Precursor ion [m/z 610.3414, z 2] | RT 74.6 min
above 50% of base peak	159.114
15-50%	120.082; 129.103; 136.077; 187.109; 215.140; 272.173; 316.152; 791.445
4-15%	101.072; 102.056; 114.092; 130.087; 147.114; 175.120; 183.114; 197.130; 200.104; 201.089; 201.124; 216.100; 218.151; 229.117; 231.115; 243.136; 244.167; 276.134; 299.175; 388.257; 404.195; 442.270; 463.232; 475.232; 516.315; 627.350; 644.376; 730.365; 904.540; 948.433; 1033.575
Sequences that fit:
- SVELFQQAVAK - 0.99
Mods: none
Chemical formula: C55H90N14O17
Monoisotopic mass: 1218.6608 Da
Mass error: +6.1 ppm
Cleavages seen: 8 of 10
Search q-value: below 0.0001
Organism: Candida albicans
Residues whose order the peaks leave open: S1-V2, A8-V9
Peak identities: y1 +K at 147.114 | y2 +A at 218.151 | y4 +AV at 388.257 | y5 +Q at 516.315 | y6 +Q at 644.376 | y7 +F at 791.445 | y9 +EL at 1033.575 | b2 +SV at 187.109 | b3 +E at 316.152 | y1-H2O at 129.103 | y1-NH3 at 130.087 | y2-NH3 at 201.124 | y6-NH3 at 627.350 | a2 at 159.114 | internal-QA at 200.104 | internal-EL-CO at 215.140 | internal-VE at 229.117 | internal-EL at 243.136 | internal-FQ at 276.134 | internal-QAV at 299.175 | internal-FQQ at 404.195 | internal-FQQA at 475.232 | imm. Q at 101.072 | imm. E at 102.056 | imm. F at 120.082

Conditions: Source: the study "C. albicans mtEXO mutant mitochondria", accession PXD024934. The biological source of the sample is Candida albicans. The protease used was trypsin. The instrument in this experiment was LTQ Orbitrap Elite; ions were fragmented by HCD.